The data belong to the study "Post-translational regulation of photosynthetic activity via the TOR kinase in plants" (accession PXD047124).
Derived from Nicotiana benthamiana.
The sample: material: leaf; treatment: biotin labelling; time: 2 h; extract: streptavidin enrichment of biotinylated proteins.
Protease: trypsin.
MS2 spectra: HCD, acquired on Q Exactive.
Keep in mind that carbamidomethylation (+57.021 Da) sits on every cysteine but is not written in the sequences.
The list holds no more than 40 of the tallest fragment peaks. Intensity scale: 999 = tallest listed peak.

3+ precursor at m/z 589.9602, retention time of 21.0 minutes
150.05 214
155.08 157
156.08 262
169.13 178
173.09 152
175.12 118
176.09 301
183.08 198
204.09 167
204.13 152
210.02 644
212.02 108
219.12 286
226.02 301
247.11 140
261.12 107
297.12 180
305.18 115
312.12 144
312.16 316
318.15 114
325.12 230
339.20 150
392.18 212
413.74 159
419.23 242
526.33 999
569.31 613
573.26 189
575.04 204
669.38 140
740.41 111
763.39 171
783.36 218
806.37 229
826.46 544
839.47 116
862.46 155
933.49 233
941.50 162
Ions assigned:
y7 826.46
y7++ 413.74
y8 941.50
y10++ 569.31
b2-H2O 183.08
b3-H2O 312.12
a2 173.09
DVP internal 312.16
ID: EAESDVPVDPPKVEEK (tentative)